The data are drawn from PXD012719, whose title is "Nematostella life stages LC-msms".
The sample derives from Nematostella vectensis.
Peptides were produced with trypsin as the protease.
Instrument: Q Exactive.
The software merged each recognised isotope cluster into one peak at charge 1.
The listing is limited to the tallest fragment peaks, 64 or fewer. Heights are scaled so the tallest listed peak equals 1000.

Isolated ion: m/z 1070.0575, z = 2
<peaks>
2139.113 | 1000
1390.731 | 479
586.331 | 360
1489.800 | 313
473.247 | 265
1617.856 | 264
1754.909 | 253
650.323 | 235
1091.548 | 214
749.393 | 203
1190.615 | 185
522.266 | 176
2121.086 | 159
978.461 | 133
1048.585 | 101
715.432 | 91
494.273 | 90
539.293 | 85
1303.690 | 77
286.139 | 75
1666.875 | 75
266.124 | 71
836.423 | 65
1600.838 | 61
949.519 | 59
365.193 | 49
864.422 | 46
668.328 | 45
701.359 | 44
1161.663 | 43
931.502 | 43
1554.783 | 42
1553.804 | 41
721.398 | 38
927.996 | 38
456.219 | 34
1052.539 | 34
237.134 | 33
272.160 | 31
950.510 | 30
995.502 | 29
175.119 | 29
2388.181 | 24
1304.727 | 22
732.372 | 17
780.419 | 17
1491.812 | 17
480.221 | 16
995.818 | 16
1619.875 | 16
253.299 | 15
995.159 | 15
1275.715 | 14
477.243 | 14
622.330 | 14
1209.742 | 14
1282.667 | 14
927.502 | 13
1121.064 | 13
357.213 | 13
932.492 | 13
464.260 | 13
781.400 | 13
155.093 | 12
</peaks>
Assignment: GIDVHQVSLVINYDLPSNR
Reliability: very likely
Lower-ranked matches: none
Mods: none; Chemical formula: C94H151N27O30; Precursor error: -5.4 ppm; Bonds covered: 14 of 18; Protein match: RNA helicase (NEMVEDRAFT_v1g236625, A7RTJ5); Protein's organism: Nematostella vectensis; Observed mass: 2138.100 Da
Assignments:
<peaks>
2139.113 | 1000 [precursor]
1390.731 | 479 [y12]
586.331 | 360 [y5]
1489.800 | 313 [y13]
473.247 | 265 [y4]
1617.856 | 264 [y14]
1754.909 | 253 [y15]
650.323 | 235 [b6]
1091.548 | 214 [y9]
749.393 | 203 [b7]
1190.615 | 185 [y10]
522.266 | 176 [b5]
2121.086 | 159 [?]
978.461 | 133 [y8]
1048.585 | 101 [b10]
715.432 | 91 [?]
494.273 | 90 [a5]
539.293 | 85 [?]
1303.690 | 77 [y11]
286.139 | 75 [b3]
1666.875 | 75 [b15]
266.124 | 71 [internal HQ]
836.423 | 65 [b8]
1600.838 | 61 [y14-NH3]
949.519 | 59 [b9]
365.193 | 49 [internal VHQ]
864.422 | 46 [y7]
668.328 | 45 [?]
701.359 | 44 [y6]
1161.663 | 43 [b11]
931.502 | 43 [b9-H2O]
1554.783 | 42 [?]
1553.804 | 41 [b14]
721.398 | 38 [a7]
927.996 | 38 [?]
456.219 | 34 [y4-NH3]
1052.539 | 34 [?]
237.134 | 33 [internal VH]
272.160 | 31 [?]
950.510 | 30 [?]
995.502 | 29 [?]
175.119 | 29 [y1]
2388.181 | 24 [?]
1304.727 | 22 [?]
732.372 | 17 [b7-NH3]
780.419 | 17 [?]
1491.812 | 17 [?]
480.221 | 16 [internal DVHQ]
995.818 | 16 [?]
1619.875 | 16 [?]
253.299 | 15 [?]
995.159 | 15 [?]
1275.715 | 14 [b12]
477.243 | 14 [?]
622.330 | 14 [a6]
1209.742 | 14 [?]
1282.667 | 14 [?]
927.502 | 13 [y16++]
1121.064 | 13 [?]
357.213 | 13 [?]
932.492 | 13 [b9-NH3]
464.260 | 13 [internal VHQV]
781.400 | 13 [?]
155.093 | 12 [?]
</peaks>